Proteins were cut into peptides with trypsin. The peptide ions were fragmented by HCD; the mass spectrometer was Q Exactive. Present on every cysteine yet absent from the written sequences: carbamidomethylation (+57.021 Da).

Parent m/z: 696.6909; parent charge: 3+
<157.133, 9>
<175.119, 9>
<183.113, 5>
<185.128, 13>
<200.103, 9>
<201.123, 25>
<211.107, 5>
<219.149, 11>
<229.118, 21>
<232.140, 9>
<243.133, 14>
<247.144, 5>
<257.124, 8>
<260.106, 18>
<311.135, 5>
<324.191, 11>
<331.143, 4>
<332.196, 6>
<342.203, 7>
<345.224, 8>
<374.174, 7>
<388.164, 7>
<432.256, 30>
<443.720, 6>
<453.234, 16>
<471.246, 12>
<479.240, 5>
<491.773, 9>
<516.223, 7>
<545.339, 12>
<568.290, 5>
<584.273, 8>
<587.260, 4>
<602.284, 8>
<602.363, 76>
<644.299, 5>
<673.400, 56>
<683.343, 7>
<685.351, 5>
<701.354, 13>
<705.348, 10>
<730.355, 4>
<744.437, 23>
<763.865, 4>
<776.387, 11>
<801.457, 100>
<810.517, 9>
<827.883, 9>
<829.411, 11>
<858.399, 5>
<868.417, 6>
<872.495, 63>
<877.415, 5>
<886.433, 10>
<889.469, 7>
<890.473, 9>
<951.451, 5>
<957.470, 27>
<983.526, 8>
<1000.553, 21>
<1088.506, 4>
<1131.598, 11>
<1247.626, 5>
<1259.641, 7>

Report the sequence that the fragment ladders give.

The precursor has m/z 696.6909 and charge 3+, which gives a neutral mass of 2087.051 Da.

Start at 19.018 (water plus a proton) and follow the y series from the C-terminus:
y1 175.119: +156.101 = R
y2 232.140: +57.021 = G
y3 345.224: +113.084 = L/I
y4 432.256: +87.032 = S
y5 545.339: +113.083 = L/I
y6 602.363: +57.024 = G
y7 673.400: +71.037 = A
y8 744.437: +71.037 = A
y9 801.457: +57.020 = G
y10 872.495: +71.038 = A
y11 1000.553: +128.058 = Q
y12 1131.598: +131.045 = M
y ion 1259.641: +128.043 = possibly Q, or A + G
Last y ion to whole peptide (MH+): 828.42 = residues left unassigned

Take a proton (1.007) as the start and read the b series from the N-terminus:
b2 229.118: +228.111 = possibly D + L/I, or E + V, or M + P
b3 342.203: +113.085 = L/I
b4 471.246: +129.043 = E
b5 602.284: +131.038 = M
b6 701.354: +99.070 = V
b7 829.411: +128.057 = Q
b8 886.433: +57.022 = G
b9 957.470: +71.037 = A
b10 1088.506: +131.036 = M

Together the steps give (228.111 Da)LEMVQGAMQAGAAGLSLGR, with each open stretch written as its mass. L stands for leucine or isoleucine, which have the same mass.

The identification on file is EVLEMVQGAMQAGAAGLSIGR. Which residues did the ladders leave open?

The gap of 228.111 is EV, calculated 228.111.
Its calculated mass is 2087.050 Da, and the precursor gives 2087.051.

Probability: 0.99
Explained peaks:
y1	175.119
QA internal	200.103
a2	201.123
b2-H2O	211.107
b2	229.118
y2	232.140
LE internal	243.133
QGA internal	257.124
MQ internal	260.106
b3-H2O	324.191
AMQ internal	331.143
b3	342.203
y3	345.224
LEM internal	374.174
QGAM internal	388.164
y4	432.256
b4-H2O	453.234
b4	471.246
y11-H2O²⁺	491.773
y5	545.339
b5-H2O	584.273
b5	602.284
y6	602.363
y7	673.400
b6-H2O	683.343
y15-H2O²⁺	685.351
b6	701.354
y8	744.437
y9	801.457
b7	829.411
b8-H2O	868.417
y10	872.495
b8	886.433
b9	957.470
y11-NH3	983.526
y11	1000.553
b10	1088.506
y12	1131.598
y14	1259.641